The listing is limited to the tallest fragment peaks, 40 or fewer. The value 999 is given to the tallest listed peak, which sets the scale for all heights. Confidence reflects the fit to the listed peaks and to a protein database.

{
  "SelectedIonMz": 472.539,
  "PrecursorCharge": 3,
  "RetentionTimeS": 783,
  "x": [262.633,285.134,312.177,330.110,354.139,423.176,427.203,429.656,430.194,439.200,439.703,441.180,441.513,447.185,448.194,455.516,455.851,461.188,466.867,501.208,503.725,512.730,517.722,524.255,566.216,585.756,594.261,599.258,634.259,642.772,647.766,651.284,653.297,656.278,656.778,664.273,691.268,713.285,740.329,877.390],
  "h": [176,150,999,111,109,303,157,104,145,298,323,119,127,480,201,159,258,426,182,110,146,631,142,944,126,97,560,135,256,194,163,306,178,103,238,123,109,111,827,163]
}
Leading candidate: NNYFHSEPDHR [high, 99%]
Mods: none
Share of listed intensity explained: 66%
Bond coverage: 9 of 10
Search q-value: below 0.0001
Fragment ions:
262.63: y4^2
285.13: internal FH
312.18: y2
354.14: internal HSE
427.20: y3
430.19: y7-18^2
439.20: y7^2
439.70: y7^2 iso1
448.19: internal YFH
466.87: precursor-17^3
501.21: internal FHSE
503.73: y8-18^2
512.73: y8^2
524.26: y4
585.76: y9-17^2
594.26: y9^2
642.77: y10-17^2
651.28: y10^2
653.30: y5
740.33: y6
877.39: y7

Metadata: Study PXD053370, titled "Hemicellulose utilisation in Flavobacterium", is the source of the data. Organism(s): Flavobacterium sp. F52. Digestion protease: trypsin. The spectra were recorded on Orbitrap Fusion.